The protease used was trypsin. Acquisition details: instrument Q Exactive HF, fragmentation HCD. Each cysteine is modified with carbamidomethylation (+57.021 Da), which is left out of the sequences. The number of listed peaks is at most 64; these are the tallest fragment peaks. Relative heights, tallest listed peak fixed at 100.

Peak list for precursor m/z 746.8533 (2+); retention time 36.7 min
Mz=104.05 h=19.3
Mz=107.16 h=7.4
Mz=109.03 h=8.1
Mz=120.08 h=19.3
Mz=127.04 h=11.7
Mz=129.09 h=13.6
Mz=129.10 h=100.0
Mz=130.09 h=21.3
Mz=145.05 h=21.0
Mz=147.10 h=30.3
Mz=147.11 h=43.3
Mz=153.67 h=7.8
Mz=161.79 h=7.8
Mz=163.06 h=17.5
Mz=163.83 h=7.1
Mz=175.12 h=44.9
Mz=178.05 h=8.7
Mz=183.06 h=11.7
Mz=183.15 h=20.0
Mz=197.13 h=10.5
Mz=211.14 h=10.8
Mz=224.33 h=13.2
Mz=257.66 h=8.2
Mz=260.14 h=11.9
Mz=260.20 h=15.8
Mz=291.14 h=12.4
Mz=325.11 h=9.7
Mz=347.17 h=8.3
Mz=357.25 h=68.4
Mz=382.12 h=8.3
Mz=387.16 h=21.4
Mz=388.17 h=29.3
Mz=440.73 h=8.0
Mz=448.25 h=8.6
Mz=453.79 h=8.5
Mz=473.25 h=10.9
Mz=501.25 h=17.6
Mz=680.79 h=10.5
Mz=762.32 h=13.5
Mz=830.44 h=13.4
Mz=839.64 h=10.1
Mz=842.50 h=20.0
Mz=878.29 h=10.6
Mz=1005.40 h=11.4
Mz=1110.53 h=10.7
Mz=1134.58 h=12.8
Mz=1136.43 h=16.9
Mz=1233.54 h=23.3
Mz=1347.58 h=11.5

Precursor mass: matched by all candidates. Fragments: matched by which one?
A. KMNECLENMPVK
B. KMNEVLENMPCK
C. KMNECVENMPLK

C, peptide KMNECVENMPLK.

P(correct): 99%
Assignments: 147.11 = y1 +K | 260.20 = y2 +L | 357.25 = y3 +P | 830.44 = y7 | 1233.54 = y10 +NEC | 260.14 = b2 +KM | 762.32 = b6 | 1005.40 = b8 +EN | 1136.43 = b9 +M | 129.10 = y1-H2O | 130.09 = y1-NH3 | 1347.58 = y11-NH3 | 104.05 = immonium M